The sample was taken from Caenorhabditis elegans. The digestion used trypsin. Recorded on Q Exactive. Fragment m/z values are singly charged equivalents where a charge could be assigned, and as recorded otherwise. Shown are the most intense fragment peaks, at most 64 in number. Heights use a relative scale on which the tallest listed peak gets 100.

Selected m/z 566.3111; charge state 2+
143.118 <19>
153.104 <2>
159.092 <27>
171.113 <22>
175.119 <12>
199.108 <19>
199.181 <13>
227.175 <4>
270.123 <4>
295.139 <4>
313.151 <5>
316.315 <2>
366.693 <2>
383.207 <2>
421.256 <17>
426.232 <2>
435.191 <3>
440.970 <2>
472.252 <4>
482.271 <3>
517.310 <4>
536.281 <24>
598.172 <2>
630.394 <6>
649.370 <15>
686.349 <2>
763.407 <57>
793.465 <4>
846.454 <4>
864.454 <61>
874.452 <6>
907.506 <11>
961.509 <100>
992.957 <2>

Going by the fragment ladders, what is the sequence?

The precursor is at m/z 566.3111, its charge is 2+, and its neutral mass is 1130.608 Da.

The y-ion series, read from the C-terminus, with a start of 19.018 (water plus a proton):
y1 175.119: +156.101 = R
y3 421.256: +246.137 = a gap that fits F + V (order open)
y4 536.281: +115.025 = D
y5 649.370: +113.089 = L/I
y6 763.407: +114.037 = N
y7 864.454: +101.047 = T
y8 961.509: +97.055 = P
MH+ exceeds the last y ion by 170.11, corresponding to a gap that fits A + V, or G + L/I (order open)

Putting the steps together: <gap 170.11>PTNLD<gap 246.137>R. This is not a full sequence. Mass does not tell L from I, so L stands for either.

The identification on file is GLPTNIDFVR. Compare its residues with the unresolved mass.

- GL: calculated 170.106, observed 170.11
- FV: calculated 246.137, observed 246.137
Calculated mass 1130.608 Da; observed 1130.608 Da.

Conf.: very strong, 99%
Assignments: 961.509 (y8); 864.454 (y7); 763.407 (y6); 536.281 (y4); 171.113 (b2); 199.108 (int. PT); 143.118 (a2); 421.256 (y3); 649.370 (y5); 175.119 (y1); 313.151 (int. PTN); 295.139 (int. PTN-H2O); 472.252 (y8-H2O++); 846.454 (y7-H2O); 426.232 (int. LPTN); 153.104 (b2-H2O)